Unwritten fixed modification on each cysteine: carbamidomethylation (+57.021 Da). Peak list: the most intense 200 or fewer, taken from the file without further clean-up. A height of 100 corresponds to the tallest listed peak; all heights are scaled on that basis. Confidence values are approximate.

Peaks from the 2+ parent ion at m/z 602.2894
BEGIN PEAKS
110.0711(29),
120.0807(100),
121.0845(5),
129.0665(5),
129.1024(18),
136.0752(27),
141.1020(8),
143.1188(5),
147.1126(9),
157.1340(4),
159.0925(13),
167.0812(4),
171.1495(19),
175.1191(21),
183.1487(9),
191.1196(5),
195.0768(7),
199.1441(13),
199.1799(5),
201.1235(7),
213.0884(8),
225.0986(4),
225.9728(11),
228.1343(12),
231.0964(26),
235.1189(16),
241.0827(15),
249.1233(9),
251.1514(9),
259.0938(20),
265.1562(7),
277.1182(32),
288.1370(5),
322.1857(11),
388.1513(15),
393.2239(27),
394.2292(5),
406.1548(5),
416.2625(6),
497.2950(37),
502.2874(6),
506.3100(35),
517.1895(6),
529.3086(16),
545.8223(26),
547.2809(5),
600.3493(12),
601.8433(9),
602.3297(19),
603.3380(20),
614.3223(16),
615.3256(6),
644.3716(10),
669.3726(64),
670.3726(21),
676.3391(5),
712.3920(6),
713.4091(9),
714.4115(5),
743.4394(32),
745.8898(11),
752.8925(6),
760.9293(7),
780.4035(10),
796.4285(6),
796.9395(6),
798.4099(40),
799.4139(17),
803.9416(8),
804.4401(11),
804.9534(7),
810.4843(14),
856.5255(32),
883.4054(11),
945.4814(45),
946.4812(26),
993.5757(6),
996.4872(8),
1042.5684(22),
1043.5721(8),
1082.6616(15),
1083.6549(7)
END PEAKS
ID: EEFEYLAFR
Assignment confidence: tentative
Runners-up: EEFEYIAFR (tentative)
These differ only by I and L, which have the same mass.
Annotation (first sequence): y1 175.1191, y2 322.1857, y3 393.2239, y4 506.3100, y5 669.3726, y6 798.4099, y7 945.4814, b2 259.0938, b3 406.1548, y6-18 780.4035, b2-18 241.0827, b3-18 388.1513, b4-18 517.1895, a2 231.0964, internal EF-28 249.1233, internal EF 277.1182, Imm-F 120.0807, Imm-Y 136.0752, Imm-F 13C 121.0845, y3 13C 394.2292, y5 13C 670.3726, y6 13C 799.4139, y7 13C 946.4812

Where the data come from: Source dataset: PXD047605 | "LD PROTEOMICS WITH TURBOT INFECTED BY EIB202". The biological material was derived from Scophthalmus maximus. The digesting enzyme was trypsin. For these measurements the instrument was Q Exactive HF and fragmentation was done by HCD.